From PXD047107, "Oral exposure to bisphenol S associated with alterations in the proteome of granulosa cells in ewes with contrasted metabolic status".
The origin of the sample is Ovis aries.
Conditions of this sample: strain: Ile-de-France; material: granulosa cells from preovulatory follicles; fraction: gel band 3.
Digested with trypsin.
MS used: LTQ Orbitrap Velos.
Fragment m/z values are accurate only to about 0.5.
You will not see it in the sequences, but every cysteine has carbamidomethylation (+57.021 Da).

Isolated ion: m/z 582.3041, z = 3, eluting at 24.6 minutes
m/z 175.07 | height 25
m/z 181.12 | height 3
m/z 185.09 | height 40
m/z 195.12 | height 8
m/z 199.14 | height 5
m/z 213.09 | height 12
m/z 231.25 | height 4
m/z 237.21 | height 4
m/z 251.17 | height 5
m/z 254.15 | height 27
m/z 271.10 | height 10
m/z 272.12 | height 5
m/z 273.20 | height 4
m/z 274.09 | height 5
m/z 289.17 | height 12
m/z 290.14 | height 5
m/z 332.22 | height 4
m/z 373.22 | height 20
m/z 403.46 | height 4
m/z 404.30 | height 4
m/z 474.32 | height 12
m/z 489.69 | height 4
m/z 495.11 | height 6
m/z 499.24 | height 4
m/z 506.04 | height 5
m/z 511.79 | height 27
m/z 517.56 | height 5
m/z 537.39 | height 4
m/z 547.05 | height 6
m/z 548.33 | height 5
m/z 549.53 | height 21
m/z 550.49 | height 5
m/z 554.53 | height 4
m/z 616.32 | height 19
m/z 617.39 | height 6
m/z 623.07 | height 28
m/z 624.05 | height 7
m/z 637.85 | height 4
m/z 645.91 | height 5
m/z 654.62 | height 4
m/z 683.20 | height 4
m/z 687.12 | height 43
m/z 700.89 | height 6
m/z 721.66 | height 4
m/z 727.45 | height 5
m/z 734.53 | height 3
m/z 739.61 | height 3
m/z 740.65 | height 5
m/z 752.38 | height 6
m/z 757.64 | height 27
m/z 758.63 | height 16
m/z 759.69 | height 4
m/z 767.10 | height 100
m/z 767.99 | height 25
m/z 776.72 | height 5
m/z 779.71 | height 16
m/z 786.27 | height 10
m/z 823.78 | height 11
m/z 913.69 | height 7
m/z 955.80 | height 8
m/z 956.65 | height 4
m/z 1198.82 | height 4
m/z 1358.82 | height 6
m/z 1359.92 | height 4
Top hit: VICKDSERPSGILDR
Match probability: 99%
Modifications: only the fixed ones
Monoisotopic mass: 1743.8938 Da
Intensity explained: 54%
Precursor neutral mass: 1743.890 Da
Stretches of unproven order: S6-E7, R8-D14
Annotation: {"y1+": 175.07, "a2+": 185.09, "b2-H2O+": 195.12, "b2+": 213.09, "b4++": 251.17, "b3+": 373.22, "y4-NH3+": 499.24, "y13+++": 511.79, "y14+++": 549.53, "b5+": 616.32, "b5+ isotope": 617.39, "y11++": 623.07, "y12++": 687.12, "y13++": 767.10, "b14++": 786.27, "y14++": 823.78, "y8+": 913.69}